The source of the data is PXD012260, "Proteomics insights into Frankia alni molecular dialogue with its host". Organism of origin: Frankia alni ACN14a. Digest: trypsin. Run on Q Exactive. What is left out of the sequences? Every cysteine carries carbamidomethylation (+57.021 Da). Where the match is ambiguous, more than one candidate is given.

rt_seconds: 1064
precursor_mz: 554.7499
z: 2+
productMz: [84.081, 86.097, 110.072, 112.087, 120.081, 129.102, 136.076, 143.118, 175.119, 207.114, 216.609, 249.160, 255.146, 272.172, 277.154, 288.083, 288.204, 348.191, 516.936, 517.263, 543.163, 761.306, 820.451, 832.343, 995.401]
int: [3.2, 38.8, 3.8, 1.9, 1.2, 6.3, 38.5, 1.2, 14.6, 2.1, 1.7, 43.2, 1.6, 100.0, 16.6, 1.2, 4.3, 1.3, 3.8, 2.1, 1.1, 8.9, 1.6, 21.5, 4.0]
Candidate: IYAGSDDDPR
Match probability: 99%
Modified residues: none; Chemical formula: C46H69N13O19; Monoisotopic mass: 1107.4833 Da; Bonds covered: 5 of 9; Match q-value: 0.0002; Source protein: MrfA-like Zn-binding domain-containing protein (FRAAL0263, Q0RU05); Measured neutral mass: 1107.485 Da; Residues the ladder does not order: G4-D8
Ions assigned: 86.10 -> L/I immonium, 112.09 -> R-NH3 immonium, 136.08 -> Y immonium, 175.12 -> y1, 249.16 -> a2, 255.15 -> y2-NH3, 272.17 -> y2, 277.15 -> b2, 348.19 -> b3, 761.31 -> y7, 832.34 -> y8, 995.40 -> y9